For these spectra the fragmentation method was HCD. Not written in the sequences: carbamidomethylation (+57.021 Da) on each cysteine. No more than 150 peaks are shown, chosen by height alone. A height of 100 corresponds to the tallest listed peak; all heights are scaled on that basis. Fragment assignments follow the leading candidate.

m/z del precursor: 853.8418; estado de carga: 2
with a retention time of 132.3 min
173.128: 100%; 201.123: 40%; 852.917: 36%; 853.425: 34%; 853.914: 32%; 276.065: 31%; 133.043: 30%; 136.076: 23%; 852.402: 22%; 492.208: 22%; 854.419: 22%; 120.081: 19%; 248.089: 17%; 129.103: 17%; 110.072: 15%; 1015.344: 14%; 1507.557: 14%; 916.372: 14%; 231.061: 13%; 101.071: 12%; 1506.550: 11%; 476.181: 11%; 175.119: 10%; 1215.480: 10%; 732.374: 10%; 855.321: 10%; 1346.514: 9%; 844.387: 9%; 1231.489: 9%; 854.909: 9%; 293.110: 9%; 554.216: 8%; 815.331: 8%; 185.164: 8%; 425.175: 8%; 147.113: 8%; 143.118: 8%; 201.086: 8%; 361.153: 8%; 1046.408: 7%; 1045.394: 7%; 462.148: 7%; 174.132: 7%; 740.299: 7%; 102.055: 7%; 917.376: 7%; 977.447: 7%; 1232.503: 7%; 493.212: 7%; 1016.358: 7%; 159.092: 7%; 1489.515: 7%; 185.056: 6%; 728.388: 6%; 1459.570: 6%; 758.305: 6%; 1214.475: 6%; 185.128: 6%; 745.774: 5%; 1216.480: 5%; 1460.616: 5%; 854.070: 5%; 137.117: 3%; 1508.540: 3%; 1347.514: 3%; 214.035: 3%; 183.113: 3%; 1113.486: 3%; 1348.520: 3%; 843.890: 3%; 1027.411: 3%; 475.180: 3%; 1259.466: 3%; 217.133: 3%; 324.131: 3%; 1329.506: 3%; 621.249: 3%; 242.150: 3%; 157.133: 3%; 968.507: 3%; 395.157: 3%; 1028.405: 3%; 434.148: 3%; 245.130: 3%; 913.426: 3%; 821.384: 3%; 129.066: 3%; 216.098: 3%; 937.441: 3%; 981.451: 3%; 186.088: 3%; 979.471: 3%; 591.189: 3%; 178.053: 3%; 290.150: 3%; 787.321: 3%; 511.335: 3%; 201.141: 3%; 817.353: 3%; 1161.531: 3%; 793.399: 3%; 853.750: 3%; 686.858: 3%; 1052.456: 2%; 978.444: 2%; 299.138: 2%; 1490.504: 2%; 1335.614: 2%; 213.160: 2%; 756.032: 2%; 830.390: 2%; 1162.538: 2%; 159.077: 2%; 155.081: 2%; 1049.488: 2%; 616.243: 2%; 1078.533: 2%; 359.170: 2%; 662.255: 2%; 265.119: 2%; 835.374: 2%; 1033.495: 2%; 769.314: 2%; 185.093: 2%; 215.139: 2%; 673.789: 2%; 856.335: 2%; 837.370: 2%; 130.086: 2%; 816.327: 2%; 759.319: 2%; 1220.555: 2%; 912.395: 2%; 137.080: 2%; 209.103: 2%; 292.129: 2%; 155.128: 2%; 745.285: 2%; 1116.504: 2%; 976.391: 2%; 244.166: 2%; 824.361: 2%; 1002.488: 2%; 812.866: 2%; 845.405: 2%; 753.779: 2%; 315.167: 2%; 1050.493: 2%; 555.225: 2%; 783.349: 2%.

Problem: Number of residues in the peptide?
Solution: 14 residues.

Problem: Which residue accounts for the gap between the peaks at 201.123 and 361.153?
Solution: Observed difference: 160.030. Matching residue: cysteine (C) with carbamidomethylation. Residue mass: 160.031.

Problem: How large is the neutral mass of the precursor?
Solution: 1705.669 Da; that is (m/z − 1.00728) times 2.

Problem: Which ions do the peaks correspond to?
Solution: 248.089 [y_2 +ND]; 395.157 [y_3 +F]; 492.208 [y_4 +P]; 621.249 [y_5 +E]; 758.305 [y_6 +H]; 815.331 [y_7 +G]; 916.372 [y_8 +T]; 1231.489 [y_10 +WE]; 616.243 [y_10++]; 1346.514 [y_11 +D]; 1506.550 [y_12 +C]; 753.779 [y_12++]; 201.123 [b_2 +TV]; 361.153 [b_3 +C]; 476.181 [b_4 +D]; 662.255 [b_5 +W]; 1215.480 [b_10]; 1459.570 [b_12 +PF]; 787.321 [b_13++ +N]; 231.061 [y_2-NH3]; 475.180 [y_4-NH3]; 740.299 [y_6-H2O]; 1027.411 [y_9-H2O]; 1214.475 [y_10-NH3]; 1329.506 [y_11-NH3]; 1489.515 [y_12-NH3]; 183.113 [b_2-H2O]; 173.128 [a_2]; 159.077 [internal-TG]; 276.065 [internal-CD]; 324.131 [internal-GHE]; 359.170 [internal-PFN]; 425.175 [internal-ETGH]; 591.189 [internal-CDWE]; 102.055 [E immonium]; 110.072 [H immonium]; 120.081 [F immonium]; 133.043 [C(cam) immonium]; 159.092 [W immonium]; 174.132 [a_2 M+1]; 493.212 [y_4 M+1]; 816.327 [y_7 M+1]; 917.376 [y_8 M+1]; 1028.405 [y_9-H2O M+1]; 1216.480 [b_10 M+1]; 1347.514 [y_11 M+1]; 1348.520 [y_11 M+2]; 1507.557 [y_12 M+1]

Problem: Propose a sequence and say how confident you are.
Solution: TVCDWETGHEPFND
Reliability: very high